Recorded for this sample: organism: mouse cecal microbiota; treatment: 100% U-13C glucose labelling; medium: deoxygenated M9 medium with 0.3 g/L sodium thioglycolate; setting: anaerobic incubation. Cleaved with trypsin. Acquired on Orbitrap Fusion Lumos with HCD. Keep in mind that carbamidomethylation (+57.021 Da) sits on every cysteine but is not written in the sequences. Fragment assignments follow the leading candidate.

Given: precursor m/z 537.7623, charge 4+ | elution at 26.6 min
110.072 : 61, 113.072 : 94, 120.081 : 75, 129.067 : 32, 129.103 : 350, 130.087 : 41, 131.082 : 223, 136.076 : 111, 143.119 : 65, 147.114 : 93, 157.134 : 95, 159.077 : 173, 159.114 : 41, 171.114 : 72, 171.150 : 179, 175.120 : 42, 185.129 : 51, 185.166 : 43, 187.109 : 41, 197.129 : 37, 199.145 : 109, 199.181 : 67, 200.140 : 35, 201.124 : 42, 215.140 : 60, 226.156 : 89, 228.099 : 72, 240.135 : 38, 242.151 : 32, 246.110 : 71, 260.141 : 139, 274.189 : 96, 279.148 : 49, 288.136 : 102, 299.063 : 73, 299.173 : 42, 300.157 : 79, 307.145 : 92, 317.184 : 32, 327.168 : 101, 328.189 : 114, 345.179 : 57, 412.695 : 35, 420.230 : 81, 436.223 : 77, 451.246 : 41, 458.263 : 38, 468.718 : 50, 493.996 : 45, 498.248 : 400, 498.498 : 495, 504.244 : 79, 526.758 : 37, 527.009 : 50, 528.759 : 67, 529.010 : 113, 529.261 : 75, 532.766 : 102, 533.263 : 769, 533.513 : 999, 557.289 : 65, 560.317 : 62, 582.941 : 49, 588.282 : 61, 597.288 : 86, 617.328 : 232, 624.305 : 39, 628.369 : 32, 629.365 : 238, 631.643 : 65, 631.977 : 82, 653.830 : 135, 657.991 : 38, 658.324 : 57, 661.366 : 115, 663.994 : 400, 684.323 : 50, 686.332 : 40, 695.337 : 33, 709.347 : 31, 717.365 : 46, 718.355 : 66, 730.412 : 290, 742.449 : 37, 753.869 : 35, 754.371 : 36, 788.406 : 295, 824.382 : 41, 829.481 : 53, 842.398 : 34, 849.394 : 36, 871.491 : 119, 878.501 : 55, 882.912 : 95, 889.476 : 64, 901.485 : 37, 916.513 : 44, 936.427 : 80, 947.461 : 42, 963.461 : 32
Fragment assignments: 147.114 (y1), 307.145 (y2), 420.230 (y3), 557.289 (y4), 279.148 (y4²⁺), 686.332 (y5), 849.394 (y6), 936.427 (y7), 468.718 (y7²⁺), 532.766 (y8²⁺), 597.288 (y9²⁺), 653.830 (y10²⁺), 436.223 (y10³⁺), 718.355 (y11²⁺), 753.869 (y12²⁺), 882.912 (y14²⁺), 631.643 (y15³⁺), 663.994 (y16³⁺), 498.248 (y16⁴⁺), 159.077 (b2), 842.398 (b8), 129.103 (y1-H2O), 130.087 (y1-NH3), 588.282 (y9-H2O²⁺), 709.347 (y11-H2O²⁺), 624.305 (b6-H2O), 695.337 (b7-H2O), 824.382 (b8-H2O), 412.695 (b8-H2O²⁺), 131.082 (a2), 533.263 (p-H2O⁴⁺), 533.513 (p-NH3⁴⁺), 226.156 (internal-PK), 327.168 (internal-EKS-H2O), 345.179 (internal-EKS), 458.263 (internal-LEKS), 684.323 (internal-PKEEAE), 110.072 (imm H), 136.076 (imm Y), 498.498 (y16⁴⁺ M+1), 631.977 (y15³⁺ M+1), 754.371 (y12²⁺ M+1)
Possible peptides:
1. GTPKEEAELEKSYEHLCK - 99%
Mods: only the fixed ones
Chemical formula: C92H146N24O33S
Theoretical neutral mass: 2147.0205 Da
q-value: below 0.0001
Residues the ladder does not order: G1-T2